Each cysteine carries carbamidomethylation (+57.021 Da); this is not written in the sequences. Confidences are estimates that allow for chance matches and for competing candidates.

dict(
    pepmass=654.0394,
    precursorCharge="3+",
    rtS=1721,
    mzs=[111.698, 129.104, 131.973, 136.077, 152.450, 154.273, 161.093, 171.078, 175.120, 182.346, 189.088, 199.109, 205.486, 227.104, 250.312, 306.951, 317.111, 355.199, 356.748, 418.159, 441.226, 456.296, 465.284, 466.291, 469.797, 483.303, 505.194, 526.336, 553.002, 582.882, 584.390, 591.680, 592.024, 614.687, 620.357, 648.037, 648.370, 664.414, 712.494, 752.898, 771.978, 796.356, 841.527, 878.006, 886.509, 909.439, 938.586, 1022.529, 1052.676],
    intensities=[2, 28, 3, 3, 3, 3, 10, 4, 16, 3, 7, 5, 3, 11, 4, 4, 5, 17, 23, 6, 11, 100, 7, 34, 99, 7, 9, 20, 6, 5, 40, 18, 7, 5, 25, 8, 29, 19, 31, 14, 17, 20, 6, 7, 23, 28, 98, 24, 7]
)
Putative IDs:
* TSDNSKYLLPEKKPLAR (prob. 0.99)
Mods: none
Error: +8.9 ppm
Intensity explained: 81%
Protein match: Ankyrin repeat domain-containing protein 55 (ANKRD55, Q3KP44)
Protein positions: 410-426
Taxon: Homo sapiens
Peak labels: 136.077 -> imm Y, 161.093 -> a2, 171.078 -> b2-H2O, 175.120 -> y1, 189.088 -> b2, 199.109 -> int. PE-CO, 227.104 -> int. PE, 317.111 -> int. SDN, 355.199 -> int. PEK, 356.748 -> y6^2+, 418.159 -> b4, 456.296 -> y4, 469.797 -> y8^2+, 505.194 -> b5, 526.336 -> y9^2+, 553.002 -> y14^3+, 582.882 -> y10^2+, 584.390 -> y5, 620.357 -> y16^3+, 648.037 -> precursor-H2O^3+, 648.370 -> precursor-NH3^3+, 664.414 -> y11^2+, 712.494 -> y6, 771.978 -> y13^2+, 796.356 -> b7, 841.527 -> y7, 878.006 -> y15-NH3^2+, 886.509 -> y15^2+, 909.439 -> b8, 938.586 -> y8, 1022.529 -> b9

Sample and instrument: Organism of origin: Homo sapiens. The peptides result from digestion with trypsin. Peptides were fragmented with HCD.